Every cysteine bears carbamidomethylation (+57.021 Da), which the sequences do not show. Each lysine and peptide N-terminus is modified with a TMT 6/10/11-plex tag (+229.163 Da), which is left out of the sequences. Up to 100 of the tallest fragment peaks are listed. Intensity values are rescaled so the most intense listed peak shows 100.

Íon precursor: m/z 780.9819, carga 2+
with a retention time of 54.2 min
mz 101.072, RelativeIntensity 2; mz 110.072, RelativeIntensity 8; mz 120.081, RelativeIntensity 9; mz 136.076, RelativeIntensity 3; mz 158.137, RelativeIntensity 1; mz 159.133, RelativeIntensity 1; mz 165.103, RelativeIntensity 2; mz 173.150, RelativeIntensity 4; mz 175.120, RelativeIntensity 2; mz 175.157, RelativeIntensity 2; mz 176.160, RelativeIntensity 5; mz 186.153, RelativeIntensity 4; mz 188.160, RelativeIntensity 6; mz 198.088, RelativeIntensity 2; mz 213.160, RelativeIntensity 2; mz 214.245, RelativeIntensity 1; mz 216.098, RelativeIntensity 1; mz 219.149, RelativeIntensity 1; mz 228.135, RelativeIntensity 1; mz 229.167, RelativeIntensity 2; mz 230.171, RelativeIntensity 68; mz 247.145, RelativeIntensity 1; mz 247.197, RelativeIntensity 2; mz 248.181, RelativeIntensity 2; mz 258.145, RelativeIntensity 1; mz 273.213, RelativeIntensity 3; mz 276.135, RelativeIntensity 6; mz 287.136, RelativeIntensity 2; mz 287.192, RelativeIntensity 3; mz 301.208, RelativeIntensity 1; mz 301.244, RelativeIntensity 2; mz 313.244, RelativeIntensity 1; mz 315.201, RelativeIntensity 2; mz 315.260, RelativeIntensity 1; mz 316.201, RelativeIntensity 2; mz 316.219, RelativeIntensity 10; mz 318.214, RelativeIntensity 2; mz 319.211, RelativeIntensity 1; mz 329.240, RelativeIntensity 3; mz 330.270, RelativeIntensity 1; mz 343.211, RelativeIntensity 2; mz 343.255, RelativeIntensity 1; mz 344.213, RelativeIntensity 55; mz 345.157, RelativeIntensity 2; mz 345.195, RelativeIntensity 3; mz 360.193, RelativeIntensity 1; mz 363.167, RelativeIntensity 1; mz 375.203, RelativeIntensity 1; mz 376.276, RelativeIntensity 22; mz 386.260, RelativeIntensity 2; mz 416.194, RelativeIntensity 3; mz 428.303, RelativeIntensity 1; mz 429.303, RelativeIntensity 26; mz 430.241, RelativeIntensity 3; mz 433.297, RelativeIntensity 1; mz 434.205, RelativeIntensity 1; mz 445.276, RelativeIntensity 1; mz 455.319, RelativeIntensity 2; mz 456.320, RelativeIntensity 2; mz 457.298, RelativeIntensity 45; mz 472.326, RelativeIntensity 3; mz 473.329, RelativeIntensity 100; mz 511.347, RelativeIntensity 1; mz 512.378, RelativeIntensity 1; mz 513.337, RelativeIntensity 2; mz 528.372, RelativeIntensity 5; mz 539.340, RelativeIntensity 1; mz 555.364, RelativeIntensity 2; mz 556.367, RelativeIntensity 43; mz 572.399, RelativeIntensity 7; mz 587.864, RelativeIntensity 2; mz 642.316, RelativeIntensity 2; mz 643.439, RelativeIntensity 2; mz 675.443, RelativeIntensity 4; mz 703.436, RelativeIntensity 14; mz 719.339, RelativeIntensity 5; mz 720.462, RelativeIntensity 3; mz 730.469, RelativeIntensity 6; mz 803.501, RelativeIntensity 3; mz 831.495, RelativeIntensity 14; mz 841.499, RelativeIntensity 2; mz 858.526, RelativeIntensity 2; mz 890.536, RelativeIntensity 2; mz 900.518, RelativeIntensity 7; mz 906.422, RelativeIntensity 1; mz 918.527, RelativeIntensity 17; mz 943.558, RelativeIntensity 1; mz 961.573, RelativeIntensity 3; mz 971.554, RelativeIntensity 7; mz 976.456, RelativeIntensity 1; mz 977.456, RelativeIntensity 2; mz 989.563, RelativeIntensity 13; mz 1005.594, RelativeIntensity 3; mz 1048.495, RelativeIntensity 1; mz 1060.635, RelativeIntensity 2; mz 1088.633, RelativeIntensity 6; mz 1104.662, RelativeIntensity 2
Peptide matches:
- NIVFQSAVPK (99%)
Molecular formula: C67[13C]8H123N15[15N]2O18
Theoretical neutral mass: 1559.9441 Da
Bonds covered: 9 of 9
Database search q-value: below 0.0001
Protein: ADP-ribosylation factor-binding protein GGA1 (Gga1, Q8R0H9)
Position in protein: 553-562
Taxon: Mus musculus
Residues whose order the peaks leave open: none
What each peak is: y1 376.276 | y2 473.329 | y3 572.399 | y4 643.439 | y5 730.469 | y6 858.526 | y7 1005.594 | y8 1104.662 | b1 344.213 | b2 457.298 | b3 556.367 | b4 703.436 | b5 831.495 | b6 918.527 | b7 989.563 | b8 1088.633 | y2-H2O 455.319 | y6-NH3 841.499 | b3-NH3 539.340 | b6-H2O 900.518 | b7-H2O 971.554 | a1 316.219 | a2 429.303 | a3 528.372 | a4 675.443 | a5 803.501 | a6 890.536 | a7 961.573 | a8 1060.635 | internal QS-H2O 198.088 | internal IV 213.160 | internal QS 216.098 | internal VF-CO 219.149 | internal VF 247.145 | internal SAV 258.145 | internal FQ 276.135 | internal QSA 287.136 | internal FQS-H2O 345.157 | internal FQS 363.167 | internal VFQ 375.203 | internal FQSA 434.205 | Q immonium 101.072 | F immonium 120.081 | tag ion 230.171

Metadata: Source organism: Mus musculus. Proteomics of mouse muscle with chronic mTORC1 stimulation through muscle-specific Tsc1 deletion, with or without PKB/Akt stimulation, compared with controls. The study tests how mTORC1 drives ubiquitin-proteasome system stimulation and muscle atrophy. Recorded for this sample: material: skeletal muscle. Peptides were generated by digestion with trypsin. Acquisition instrument: Q Exactive HF.